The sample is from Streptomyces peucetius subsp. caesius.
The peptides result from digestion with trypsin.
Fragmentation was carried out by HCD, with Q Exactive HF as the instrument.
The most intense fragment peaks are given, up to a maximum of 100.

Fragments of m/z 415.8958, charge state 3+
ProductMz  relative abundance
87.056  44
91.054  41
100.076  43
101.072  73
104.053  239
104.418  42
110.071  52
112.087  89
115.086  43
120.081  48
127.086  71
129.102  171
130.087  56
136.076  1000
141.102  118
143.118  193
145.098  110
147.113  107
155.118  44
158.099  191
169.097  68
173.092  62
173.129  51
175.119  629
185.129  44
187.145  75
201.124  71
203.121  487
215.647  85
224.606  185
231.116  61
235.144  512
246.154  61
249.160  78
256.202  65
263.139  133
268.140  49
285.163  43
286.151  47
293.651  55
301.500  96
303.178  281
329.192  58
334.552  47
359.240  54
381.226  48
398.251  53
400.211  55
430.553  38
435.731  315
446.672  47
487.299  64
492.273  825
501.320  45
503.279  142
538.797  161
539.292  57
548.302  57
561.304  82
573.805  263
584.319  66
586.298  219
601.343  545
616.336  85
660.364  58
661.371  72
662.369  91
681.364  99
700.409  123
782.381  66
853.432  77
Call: VYLAGRPGEQR
Match confidence: 0.99
Elemental formula: C54H88N18O16
Theoretical neutral mass: 1244.6626 Da
Intensity explained: 47%
Bond coverage: 7 of 10
Fragment assignments: Imm-Q = 101.072 | Imm-R-NH3 = 112.087 | Imm-Y = 136.076 | y1 = 175.119 | internal LA = 185.129 | a2 = 235.144 | b2 = 263.139 | y2-NH3 = 286.151 | y5²⁺ = 293.651 | y2 = 303.178 | internal LAGR = 398.251 | y7²⁺ = 400.211 | y8²⁺ = 435.731 | y9²⁺ = 492.273 | y10²⁺ = 573.805 | y5 = 586.298 | y8-NH3 = 853.432